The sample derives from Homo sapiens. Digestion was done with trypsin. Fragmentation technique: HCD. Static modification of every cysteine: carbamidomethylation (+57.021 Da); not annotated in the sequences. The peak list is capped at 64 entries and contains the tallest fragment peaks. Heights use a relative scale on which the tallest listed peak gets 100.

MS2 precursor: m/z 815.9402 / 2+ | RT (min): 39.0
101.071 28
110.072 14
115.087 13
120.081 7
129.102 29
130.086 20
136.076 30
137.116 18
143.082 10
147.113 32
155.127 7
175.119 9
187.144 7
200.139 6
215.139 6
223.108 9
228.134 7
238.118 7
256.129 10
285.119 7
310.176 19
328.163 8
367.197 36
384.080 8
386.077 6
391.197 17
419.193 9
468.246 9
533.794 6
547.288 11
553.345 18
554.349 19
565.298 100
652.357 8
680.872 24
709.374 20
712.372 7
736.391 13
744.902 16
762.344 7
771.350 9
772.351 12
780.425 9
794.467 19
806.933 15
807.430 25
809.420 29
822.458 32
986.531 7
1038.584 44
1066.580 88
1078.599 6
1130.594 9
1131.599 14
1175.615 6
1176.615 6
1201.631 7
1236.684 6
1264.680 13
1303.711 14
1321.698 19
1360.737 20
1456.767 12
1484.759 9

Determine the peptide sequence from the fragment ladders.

The precursor has m/z 815.9402 and charge 2+, which gives a neutral mass of 1629.866 Da.

From a start of water plus a proton (19.018), the y ions read from the C-terminal end:
y1 147.113: +128.095 = K
y2 310.176: +163.063 = Y
y3 367.197: +57.021 = G
y4 468.246: +101.049 = T
y5 565.298: +97.052 = P
y6 712.372: +147.074 = F
y7 809.420: +97.048 = P
y9 1078.599: +269.179 = a mass that would fit L/I + R
y11 1303.711: +225.112 = a mass that would fit P + Q
y12 1360.737: +57.026 = G
Taking the last y ion from MH+ leaves 270.14 = a mass that would fit N + R

With a proton (1.007) as the starting point, the b ladder from the N-terminus reads:
b2 143.082: +142.075 = maybe A + A
b4 328.163: +185.081 = a mass that would fit A + N, or G + Q
b 709.374: +381.211 = an unassigned stretch
b 822.458: +113.084 = L/I
b 1066.580: +244.122 = a mass that would fit F + P, or L/I + M
b 1264.680: +198.100 = a mass that would fit P + T
b 1321.698: +57.018 = G
b 1484.759: +163.061 = Y
Gap between the last b ion and the whole peptide (MH+, less water): 128.10 = K

b 143.082 plus y 1360.737 differs from the neutral mass plus two protons by 128.06 = Q
b 709.374 plus y 1078.599 differs from the neutral mass plus two protons by 156.09 = R

Partial sequence: [142.075]QG[225.112]RLPFPTGYK. Read L as L or I.

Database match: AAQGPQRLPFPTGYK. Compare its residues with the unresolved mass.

Gap 142.075 -> AA (142.074)
Gap 225.112 -> PQ (225.111)
Calculated mass 1629.863 Da; observed 1629.866 Da.

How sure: almost certain
Peak identities: 147.113 is y1 | 310.176 is y2 | 367.197 is y3 | 468.246 is y4 | 565.298 is y5 | 712.372 is y6 | 809.420 is y7 | 1078.599 is y9 | 1303.711 is y11 | 652.357 is y11^2+ | 1360.737 is y12 | 680.872 is y12^2+ | 744.902 is y13^2+ | 780.425 is y14^2+ | 143.082 is b2 | 328.163 is b4 | 709.374 is b7 | 822.458 is b8 | 1066.580 is b10 | 533.794 is b10^2+ | 1264.680 is b12 | 1321.698 is b13 | 1484.759 is b14 | 129.102 is y1-H2O | 130.086 is y1-NH3 | 547.288 is y5-H2O | 736.391 is y13-NH3^2+ | 115.087 is a2 | 794.467 is a8 | 1038.584 is a10 | 1236.684 is a12 | 1456.767 is a14 | 806.933 is precursor-H2O^2+ | 807.430 is precursor-NH3^2+ | 238.118 is int PTG-H2O | 256.129 is int PTG | 419.193 is int PTGY | 101.071 is immonium Q | 120.081 is immonium F | 136.076 is immonium Y